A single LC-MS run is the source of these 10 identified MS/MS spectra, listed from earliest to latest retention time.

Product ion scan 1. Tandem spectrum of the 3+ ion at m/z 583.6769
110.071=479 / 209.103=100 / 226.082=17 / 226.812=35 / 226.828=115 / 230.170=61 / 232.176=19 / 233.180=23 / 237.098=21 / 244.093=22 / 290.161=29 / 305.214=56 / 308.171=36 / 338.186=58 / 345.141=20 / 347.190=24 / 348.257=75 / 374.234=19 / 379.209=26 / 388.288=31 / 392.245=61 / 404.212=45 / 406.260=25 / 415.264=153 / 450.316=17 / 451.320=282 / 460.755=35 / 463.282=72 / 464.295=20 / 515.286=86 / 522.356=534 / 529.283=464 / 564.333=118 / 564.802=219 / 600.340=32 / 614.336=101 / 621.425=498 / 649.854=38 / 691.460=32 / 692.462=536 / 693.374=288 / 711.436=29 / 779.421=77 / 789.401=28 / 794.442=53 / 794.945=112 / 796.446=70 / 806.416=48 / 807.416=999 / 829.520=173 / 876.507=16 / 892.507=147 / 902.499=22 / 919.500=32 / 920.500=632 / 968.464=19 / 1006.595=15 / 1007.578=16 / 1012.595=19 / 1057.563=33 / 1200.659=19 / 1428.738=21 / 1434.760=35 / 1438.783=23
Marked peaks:
Imm-H 110.071
internal-HA 209.103
internal-EN-18 226.082
internal-EN 244.093
cleaved tag 305.214
internal-HAV 308.171
internal-TEN 345.141
internal-HAVA 379.209
b1 392.245
y5(2+) 415.264
y1 451.320
b2 463.282
y2 522.356
b7(2+) 529.283
b3 564.333
b8(2+) 564.802
b9(2+) 614.336
y3 621.425
b10(2+) 649.854
y4 692.462
b4 693.374
a5 779.421
b5-18 789.401
b5 807.416
y5 829.520
a6 892.507
b6 920.500
b7 1057.563
Candidates: {"[TMTpro]-SATENIHAVAK[TMTpro]": "99%"}
Mods: a TMTpro tag on the N-terminus and a TMTpro tag on K11 | Monoisotopic mass: 1748.0078 Da | Bonds covered: 10 of 10 | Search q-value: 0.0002 | Organism: Bdellovibrio bacteriovorus

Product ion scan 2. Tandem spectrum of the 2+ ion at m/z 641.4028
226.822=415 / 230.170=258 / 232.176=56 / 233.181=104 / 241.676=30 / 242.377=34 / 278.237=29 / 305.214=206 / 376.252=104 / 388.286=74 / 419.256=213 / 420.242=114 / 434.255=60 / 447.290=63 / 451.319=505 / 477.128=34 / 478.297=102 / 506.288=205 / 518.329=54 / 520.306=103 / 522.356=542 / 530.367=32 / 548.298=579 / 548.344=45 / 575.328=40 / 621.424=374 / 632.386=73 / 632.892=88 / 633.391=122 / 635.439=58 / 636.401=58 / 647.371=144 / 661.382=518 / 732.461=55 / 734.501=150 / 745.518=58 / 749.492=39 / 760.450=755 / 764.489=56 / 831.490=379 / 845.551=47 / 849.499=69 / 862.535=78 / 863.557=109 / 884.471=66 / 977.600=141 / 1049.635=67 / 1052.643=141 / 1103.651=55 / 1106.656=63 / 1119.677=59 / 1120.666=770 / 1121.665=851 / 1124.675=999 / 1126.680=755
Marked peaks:
cleaved tag 305.214
b1 376.252
b2 447.290
y1 451.319
b3 518.329
y2 522.356
parent-17(2+) 632.892
parent-17(2+) M+1 633.391
y3 635.439
b4 647.371
a5 732.461
b5 760.450
y4 764.489
b6 831.490
Candidates: {"[TMTpro]-AAAELAK[TMTpro]": "85%", "[TMTpro]-AAAEIAK[TMTpro]": "10%"}
The I/L forms fit the peaks equally well.
Mods: a TMTpro tag on the N-terminus and a TMTpro tag on K7 | Monoisotopic mass: 1280.7949 Da | Bonds covered: 6 of 6 | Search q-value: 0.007 | Organism: Bdellovibrio bacteriovorus

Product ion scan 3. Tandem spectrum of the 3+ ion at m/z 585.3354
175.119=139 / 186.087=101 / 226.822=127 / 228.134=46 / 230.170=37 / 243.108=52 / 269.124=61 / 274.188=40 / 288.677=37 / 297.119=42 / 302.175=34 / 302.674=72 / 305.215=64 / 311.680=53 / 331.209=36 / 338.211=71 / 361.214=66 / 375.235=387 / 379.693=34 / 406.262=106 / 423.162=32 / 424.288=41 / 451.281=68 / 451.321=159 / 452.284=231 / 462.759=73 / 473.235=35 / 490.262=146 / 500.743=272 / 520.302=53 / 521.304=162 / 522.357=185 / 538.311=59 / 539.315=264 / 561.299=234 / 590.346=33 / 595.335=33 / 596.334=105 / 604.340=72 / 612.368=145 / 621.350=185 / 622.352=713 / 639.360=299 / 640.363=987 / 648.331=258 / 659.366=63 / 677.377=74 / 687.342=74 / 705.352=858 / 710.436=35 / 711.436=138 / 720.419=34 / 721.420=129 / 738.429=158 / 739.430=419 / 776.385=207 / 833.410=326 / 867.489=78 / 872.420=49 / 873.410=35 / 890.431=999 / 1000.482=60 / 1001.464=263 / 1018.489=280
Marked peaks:
cleaved tag 305.215
b1 406.262
y1 451.321
y2 522.357
y7(2+) 539.315
b3 590.346
b4-18 659.366
b4 677.377
Candidates: {"[TMTpro]-TPSSVNDNLAK[TMTpro]": "90%"}
Mods: a TMTpro tag on the N-terminus and a TMTpro tag on K11 | Monoisotopic mass: 1752.9867 Da | Bonds covered: 5 of 10 | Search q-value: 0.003 | Organism: Bdellovibrio bacteriovorus
Probable second peptide in the scan: [TMTpro]-FSTVQGGAGSADTVR [z=3] - y1 175.119, y2 274.188, y3 375.235, y4 490.262, y5 561.299, b3 640.363, y6 648.331, y7 705.352, b4 739.430, y8 776.385, y9 833.410, b5 867.489, y10 890.431, y11 1018.489

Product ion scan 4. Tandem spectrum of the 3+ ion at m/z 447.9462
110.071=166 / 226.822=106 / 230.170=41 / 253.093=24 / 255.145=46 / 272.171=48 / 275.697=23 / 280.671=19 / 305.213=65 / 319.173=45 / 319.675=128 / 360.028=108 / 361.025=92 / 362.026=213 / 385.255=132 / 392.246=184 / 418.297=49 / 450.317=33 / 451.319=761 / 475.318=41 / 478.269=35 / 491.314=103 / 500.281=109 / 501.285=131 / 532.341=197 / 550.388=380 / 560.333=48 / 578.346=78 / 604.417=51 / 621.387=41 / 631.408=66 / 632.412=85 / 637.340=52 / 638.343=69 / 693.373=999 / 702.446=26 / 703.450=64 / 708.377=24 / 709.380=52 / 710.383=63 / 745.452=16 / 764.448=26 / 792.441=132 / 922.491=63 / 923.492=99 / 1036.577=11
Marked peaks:
y2(2+) 275.697
cleaved tag 305.213
b1 392.246
y1 451.319
b2 491.314
y2 550.388
b3-18 560.333
b3 578.346
b4 693.373
a5 764.448
b5 792.441
Candidates: {"[TMTpro]-SVSDVVK[TMTpro]": "98%"}
Mods: a TMTpro tag on the N-terminus and a TMTpro tag on K7 | Monoisotopic mass: 1340.8161 Da | Bonds covered: 6 of 6 | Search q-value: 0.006 | Organism: Bdellovibrio bacteriovorus
Probable second peptide in the scan: [TMTpro]-IGGVAHDLPR [z=3] - y2 272.171, y3 385.255, b2 475.318, y4 500.281, b3 532.341, b4 631.408, y5 637.340, b5 702.446, y6 708.377

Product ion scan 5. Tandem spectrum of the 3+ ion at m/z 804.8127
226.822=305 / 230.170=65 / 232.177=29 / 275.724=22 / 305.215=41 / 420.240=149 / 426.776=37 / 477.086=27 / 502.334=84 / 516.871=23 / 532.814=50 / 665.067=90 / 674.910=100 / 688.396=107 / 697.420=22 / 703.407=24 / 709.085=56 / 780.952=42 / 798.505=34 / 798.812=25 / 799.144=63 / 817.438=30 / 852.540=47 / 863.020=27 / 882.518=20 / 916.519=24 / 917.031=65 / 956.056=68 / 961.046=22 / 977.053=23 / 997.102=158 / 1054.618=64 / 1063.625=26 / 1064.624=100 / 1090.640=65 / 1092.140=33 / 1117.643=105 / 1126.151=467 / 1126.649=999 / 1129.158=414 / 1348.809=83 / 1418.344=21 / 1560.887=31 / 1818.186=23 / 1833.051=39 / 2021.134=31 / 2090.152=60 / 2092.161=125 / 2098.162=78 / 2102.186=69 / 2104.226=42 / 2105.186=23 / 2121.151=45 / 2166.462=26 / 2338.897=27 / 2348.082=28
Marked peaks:
cleaved tag 305.215
b1 420.240
b2(2+) 426.776
y4 502.334
b4(2+) 532.814
y12(3+) 665.067
y9(2+) 674.910
y6 688.396
y11(2+) 780.952
b6(2+) 798.505
parent-18(3+) 798.812
parent-17(3+) 799.144
y7 817.438
b2 852.540
b7(2+) 863.020
b8-18(2+) 882.518
y8 916.519
b9(2+) 956.056
y12(2+) 997.102
b11-17(2+) 1054.618
b4 1064.624
y9 1348.809
y11 1560.887
Candidates: {"[TMTpro]-DK[TMTpro]PDK[TMTpro]VEGELTIR": "99%"}
Mods: a TMTpro tag on the N-terminus, a TMTpro tag on K2 and a TMTpro tag on K5 | Monoisotopic mass: 2411.4206 Da | Bonds covered: 7 of 12 | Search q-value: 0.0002 | Organism: Bdellovibrio bacteriovorus

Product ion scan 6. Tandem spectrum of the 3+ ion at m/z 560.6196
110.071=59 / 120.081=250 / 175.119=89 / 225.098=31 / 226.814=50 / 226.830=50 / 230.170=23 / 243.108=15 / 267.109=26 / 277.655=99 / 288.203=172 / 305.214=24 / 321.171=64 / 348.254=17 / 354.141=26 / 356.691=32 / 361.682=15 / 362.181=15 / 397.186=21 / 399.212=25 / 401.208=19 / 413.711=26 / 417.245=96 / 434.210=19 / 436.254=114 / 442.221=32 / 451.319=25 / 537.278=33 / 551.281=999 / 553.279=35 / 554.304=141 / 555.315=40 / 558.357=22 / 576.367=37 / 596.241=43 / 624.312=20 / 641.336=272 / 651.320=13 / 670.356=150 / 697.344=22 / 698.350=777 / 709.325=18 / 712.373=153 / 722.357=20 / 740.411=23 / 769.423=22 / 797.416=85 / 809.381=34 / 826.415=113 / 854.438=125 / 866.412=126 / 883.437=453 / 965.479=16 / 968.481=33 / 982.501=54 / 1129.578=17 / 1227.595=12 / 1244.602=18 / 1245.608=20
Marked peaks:
Imm-H 110.071
Imm-F 120.081
y1 175.119
internal-SH 225.098
internal-GNA 243.108
internal-HE 267.109
y4(2+) 277.655
y2 288.203
cleaved tag 305.214
y5(2+) 321.171
internal-SHE 354.141
y6(2+) 356.691
y7(2+) 413.711
y3 417.245
b1 436.254
y8(2+) 442.221
y4-17 537.278
b2 551.281
y4 554.304
y5-17 624.312
y5 641.336
a3 670.356
b3 698.350
y6 712.373
a4 769.423
b4 797.416
y7-17 809.381
y7 826.415
b5 854.438
y8-17 866.412
y8 883.437
y9-17 965.479
b6 968.481
y9 982.501
y10 1129.578
y11 1244.602
b9-18 1245.608
Candidates: {"[TMTpro]-MDFVGNASHELR": "99%"}
Mods: a TMTpro tag on the N-terminus | Monoisotopic mass: 1678.8422 Da | Bonds covered: 11 of 11 | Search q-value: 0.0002 | Organism: Bdellovibrio bacteriovorus

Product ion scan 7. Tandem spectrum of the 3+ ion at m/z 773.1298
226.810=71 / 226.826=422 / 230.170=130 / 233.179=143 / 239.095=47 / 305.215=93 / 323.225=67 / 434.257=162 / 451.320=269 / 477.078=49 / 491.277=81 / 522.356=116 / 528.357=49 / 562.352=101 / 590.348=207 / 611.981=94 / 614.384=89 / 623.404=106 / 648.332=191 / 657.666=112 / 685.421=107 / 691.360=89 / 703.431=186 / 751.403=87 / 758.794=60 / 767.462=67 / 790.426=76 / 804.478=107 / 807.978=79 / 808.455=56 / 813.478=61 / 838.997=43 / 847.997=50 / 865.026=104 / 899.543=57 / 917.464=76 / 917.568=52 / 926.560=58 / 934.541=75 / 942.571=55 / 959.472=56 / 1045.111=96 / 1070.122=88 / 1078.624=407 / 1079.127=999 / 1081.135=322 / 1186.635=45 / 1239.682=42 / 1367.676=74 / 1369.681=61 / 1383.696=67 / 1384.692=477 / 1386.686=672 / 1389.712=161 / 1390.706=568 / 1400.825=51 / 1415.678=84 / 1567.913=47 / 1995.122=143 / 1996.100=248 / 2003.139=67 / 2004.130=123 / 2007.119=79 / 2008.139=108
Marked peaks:
cleaved tag 305.215
b1 434.257
y1 451.320
b2 491.277
y2 522.356
y4(2+) 528.357
a3 562.352
b3 590.348
y3 623.404
b4-18 685.421
b4 703.431
parent-17(3+) 767.462
b5 804.478
y9(2+) 807.978
b10-18(2+) 838.997
b10(2+) 847.997
b6 917.568
y12(2+) 942.571
y7 1400.825
Candidates: {"[TMTpro]-EGVITIEESK[TMTpro]TAK[TMTpro]": "99%"}
Mods: a TMTpro tag on the N-terminus, a TMTpro tag on K10 and a TMTpro tag on K13 | Monoisotopic mass: 2316.3722 Da | Bonds covered: 10 of 12 | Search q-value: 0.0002 | Organism: Bdellovibrio bacteriovorus

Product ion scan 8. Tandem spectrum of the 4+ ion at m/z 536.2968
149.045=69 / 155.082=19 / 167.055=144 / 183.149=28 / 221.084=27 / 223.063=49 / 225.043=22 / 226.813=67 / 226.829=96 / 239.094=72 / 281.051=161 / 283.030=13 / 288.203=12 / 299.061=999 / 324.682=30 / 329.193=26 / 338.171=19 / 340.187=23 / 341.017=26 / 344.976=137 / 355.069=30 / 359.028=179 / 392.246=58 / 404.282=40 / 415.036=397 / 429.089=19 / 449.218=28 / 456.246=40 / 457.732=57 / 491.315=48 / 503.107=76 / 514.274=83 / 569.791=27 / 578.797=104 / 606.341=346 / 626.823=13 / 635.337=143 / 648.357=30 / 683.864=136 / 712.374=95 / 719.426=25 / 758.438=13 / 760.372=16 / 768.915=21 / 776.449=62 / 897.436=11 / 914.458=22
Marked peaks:
y5(2+) 324.682
y3 329.193
internal-PLE 340.187
b1 392.246
y7-17(2+) 449.218
y11(3+) 456.246
y7(2+) 457.732
b2 491.315
y8(2+) 514.274
y9-18(2+) 569.791
y9(2+) 578.797
b3 606.341
y10-17(2+) 626.823
y10(2+) 635.337
y5 648.357
y11(2+) 683.864
y12(2+) 712.374
b4 719.426
b5-18 758.438
y6-17 760.372
y13(2+) 768.915
b5 776.449
y7-17 897.436
y7 914.458
Candidates: {"[TMTpro]-SVDLGPLELHEYRPGR": "99%"}
Mods: a TMTpro tag on the N-terminus | Monoisotopic mass: 2141.1554 Da | Bonds covered: 11 of 15 | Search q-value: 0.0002 | Organism: Bdellovibrio bacteriovorus

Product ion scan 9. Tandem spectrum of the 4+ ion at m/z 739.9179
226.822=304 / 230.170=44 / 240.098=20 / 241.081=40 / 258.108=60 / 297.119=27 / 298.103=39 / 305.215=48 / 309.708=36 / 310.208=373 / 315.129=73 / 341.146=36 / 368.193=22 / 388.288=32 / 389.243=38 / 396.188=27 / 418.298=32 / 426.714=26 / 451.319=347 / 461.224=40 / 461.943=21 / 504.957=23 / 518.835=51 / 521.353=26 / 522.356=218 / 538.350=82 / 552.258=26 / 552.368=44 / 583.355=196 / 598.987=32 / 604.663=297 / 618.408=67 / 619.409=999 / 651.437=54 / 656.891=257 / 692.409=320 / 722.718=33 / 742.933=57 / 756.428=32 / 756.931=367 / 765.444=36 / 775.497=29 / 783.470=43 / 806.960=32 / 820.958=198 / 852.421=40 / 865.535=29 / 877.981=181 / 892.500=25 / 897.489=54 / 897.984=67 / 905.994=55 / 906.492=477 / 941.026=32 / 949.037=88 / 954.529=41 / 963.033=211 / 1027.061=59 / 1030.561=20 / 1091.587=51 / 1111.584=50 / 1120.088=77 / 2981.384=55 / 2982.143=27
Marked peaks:
internal-EQ-18 240.098
internal-EQ 258.108
internal-QEG-18 297.119
cleaved tag 305.215
y3(2+) 310.208
internal-QEG 315.129
b1 418.298
y1 451.319
b4(2+) 518.835
y2 522.356
b5(2+) 583.355
y3 619.409
b6(2+) 656.891
b7(2+) 692.409
b8(2+) 756.931
y5 775.497
b9(2+) 820.958
b10(2+) 877.981
b11-18(2+) 897.489
b11-17(2+) 897.984
b11(2+) 906.492
b12-17(2+) 954.529
b12(2+) 963.033
b13(2+) 1027.061
b14(2+) 1091.587
b15-17(2+) 1111.584
b15(2+) 1120.088
Candidates: {"[TMTpro]-LADK[TMTpro]EFAEQNGLQEGVPAK[TMTpro]": "99%"}
Mods: a TMTpro tag on the N-terminus, a TMTpro tag on K4 and a TMTpro tag on K19 | Monoisotopic mass: 2955.6487 Da | Bonds covered: 16 of 18 | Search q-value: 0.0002 | Organism: Bdellovibrio bacteriovorus

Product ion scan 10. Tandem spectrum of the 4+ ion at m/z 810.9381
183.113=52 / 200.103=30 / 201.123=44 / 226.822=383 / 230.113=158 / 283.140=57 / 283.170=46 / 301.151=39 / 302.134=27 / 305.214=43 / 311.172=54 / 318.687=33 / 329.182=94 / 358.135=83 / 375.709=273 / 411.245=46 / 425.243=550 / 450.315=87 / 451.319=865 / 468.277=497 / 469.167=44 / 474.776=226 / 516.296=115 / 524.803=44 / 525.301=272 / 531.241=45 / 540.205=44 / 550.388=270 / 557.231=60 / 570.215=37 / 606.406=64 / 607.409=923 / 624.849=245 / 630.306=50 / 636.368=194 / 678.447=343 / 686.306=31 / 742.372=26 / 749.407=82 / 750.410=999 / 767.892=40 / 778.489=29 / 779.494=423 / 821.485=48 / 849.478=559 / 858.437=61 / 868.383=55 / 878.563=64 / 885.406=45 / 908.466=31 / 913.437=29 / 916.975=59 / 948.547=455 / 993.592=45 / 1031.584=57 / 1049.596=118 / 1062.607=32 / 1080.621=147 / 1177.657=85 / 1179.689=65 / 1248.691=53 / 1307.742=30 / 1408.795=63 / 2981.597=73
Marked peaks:
internal-VT-18 183.113
internal-QA 200.103
internal-VT 201.123
internal-TQ 230.113
internal-PAN 283.140
internal-TQA 301.151
internal-VSD 302.134
cleaved tag 305.214
internal-VTQ-18 311.172
internal-VTQ 329.182
internal-AGND 358.135
y1 451.319
b1 468.277
y2 550.388
y3 607.409
b3 636.368
y4 678.447
b4 750.410
y5 779.494
a5 821.485
b5 849.478
y6 878.563
b6 948.547
y7 993.592
b7-18 1031.584
b7 1049.596
y8-18 1062.607
y8 1080.621
b8 1177.657
y9 1179.689
b9 1248.691
y10 1307.742
y11 1408.795
Candidates: {"[TMTpro]-YPANVVTQAGNDAQVTQVSDVTAGVK[TMTpro]": "99%"}
Mods: a TMTpro tag on the N-terminus and a TMTpro tag on K26 | Monoisotopic mass: 3239.7283 Da | Bonds covered: 19 of 25 | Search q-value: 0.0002 | Organism: Bdellovibrio bacteriovorus

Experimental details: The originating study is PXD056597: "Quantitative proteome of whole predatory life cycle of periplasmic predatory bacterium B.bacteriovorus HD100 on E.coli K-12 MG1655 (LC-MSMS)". The sample derives from Bdellovibrio bacteriovorus HD100. Digest: trypsin. Source instrument: Orbitrap Fusion Lumos.